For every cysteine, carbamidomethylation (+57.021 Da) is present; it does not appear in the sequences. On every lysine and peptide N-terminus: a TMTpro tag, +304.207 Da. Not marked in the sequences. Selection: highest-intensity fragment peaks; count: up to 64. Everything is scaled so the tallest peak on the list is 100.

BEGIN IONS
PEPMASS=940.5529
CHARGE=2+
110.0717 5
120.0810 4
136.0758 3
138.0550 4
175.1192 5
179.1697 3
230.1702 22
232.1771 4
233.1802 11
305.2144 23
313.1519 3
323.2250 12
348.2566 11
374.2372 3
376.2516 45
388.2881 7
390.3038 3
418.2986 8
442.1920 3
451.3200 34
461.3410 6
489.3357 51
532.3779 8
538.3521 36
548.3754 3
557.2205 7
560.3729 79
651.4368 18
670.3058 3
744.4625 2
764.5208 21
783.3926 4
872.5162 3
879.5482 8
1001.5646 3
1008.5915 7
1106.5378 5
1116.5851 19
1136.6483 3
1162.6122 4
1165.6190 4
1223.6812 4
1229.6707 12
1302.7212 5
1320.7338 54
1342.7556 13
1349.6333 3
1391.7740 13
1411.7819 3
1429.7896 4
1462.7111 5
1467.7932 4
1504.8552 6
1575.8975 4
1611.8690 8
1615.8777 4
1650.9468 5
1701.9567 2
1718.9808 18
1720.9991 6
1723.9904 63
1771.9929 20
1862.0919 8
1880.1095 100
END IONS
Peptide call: ALAPSQEDLLSK (confident)
Mass error: +0.0 ppm
Matched intensity: 70%
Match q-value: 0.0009
Organism: Python bivittatus
Measured neutral mass: 1879.091 Da
Explained peaks: 305.2144 (cleaved tag), 313.1519 (int. PSQ), 348.2566 (a_1), 376.2516 (b_1), 442.1920 (int. PSQE), 451.3200 (y_1), 461.3410 (a_2), 489.3357 (b_2), 532.3779 (a_3), 538.3521 (y_2), 557.2205 (int. PSQED), 560.3729 (b_3), 651.4368 (y_3), 670.3058 (int. PSQEDL), 744.4625 (b_5), 764.5208 (y_4), 872.5162 (b_6), 879.5482 (y_5), 1001.5646 (b_7), 1008.5915 (y_6), 1116.5851 (b_8), 1136.6483 (y_7), 1223.6812 (y_8), 1229.6707 (b_9), 1302.7212 (y_9-18), 1320.7338 (y_9), 1342.7556 (b_10), 1391.7740 (y_10), 1411.7819 (b_11-18), 1429.7896 (b_11), 1504.8552 (y_11), 1880.1095 (precursor)

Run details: Species of origin: Python bivittatus. Sample conditions: material: heart ventricle tissue; mixed: pooled feeding timepoints (TMT multiplex). The peptides come from proteins digested with trypsin. For these measurements the instrument was Q Exactive HF-X. Peaks come from MaxQuant's processed lists, in which most multiply charged fragments are given as 1+.